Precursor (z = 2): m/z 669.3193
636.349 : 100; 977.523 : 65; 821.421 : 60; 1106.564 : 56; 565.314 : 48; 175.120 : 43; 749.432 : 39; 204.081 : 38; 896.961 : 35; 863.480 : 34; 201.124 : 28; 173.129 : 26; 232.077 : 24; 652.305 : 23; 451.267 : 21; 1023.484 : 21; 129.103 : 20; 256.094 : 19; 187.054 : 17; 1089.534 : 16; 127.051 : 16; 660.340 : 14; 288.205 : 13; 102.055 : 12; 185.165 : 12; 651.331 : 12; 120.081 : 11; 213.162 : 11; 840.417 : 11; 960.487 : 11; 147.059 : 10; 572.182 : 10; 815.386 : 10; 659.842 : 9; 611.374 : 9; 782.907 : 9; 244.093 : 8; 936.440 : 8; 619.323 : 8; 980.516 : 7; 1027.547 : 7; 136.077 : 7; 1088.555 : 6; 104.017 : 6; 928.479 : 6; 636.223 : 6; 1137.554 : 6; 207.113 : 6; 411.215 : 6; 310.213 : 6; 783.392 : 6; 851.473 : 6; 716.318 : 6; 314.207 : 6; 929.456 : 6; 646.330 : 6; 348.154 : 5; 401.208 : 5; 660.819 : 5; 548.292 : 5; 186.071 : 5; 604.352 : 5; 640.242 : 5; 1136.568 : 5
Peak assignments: 102.06 is E immonium | 136.08 is Y immonium | 175.12 is y1 | 204.08 is a2 | 232.08 is b2 | 244.09 is int(EN) | 288.21 is y2 | 451.27 is y3 | 548.29 is y4-NH3 | 565.31 is y4 | 572.18 is b5-NH3 | 619.32 is y5-NH3 | 636.35 is y5 | 749.43 is y6 | 863.48 is y7 | 960.49 is y8-NH3 | 977.52 is y8 | 1088.56 is y9-H2O | 1089.53 is y9-NH3 | 1106.56 is y9
Ranking:
  GC[Propionamide]ENNLANYLR: confident
PTMs: propionamide on C2
Monoisotopic mass: 1336.6194 Da
Precursor error: +3.5 ppm
Matched intensity: 52%
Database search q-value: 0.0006
Cleavage: one end was not made by the enzyme

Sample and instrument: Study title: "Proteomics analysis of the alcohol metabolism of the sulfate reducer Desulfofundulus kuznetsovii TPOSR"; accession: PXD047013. The sample derives from Desulfofundulus sp. TPOSR. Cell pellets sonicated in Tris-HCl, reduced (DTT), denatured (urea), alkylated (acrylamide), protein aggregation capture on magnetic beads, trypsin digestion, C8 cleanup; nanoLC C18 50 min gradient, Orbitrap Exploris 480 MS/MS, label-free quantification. Conditions of this sample: strain: TPOSR (DSM 110707); genome: GCF_011393055.1; material: cells; treatment: lactate (20 mM) as electron donor; time: mid-exponential phase. Cleaved with trypsin. The mass spectrometer used was Orbitrap Exploris 480, with HCD as the fragmentation method.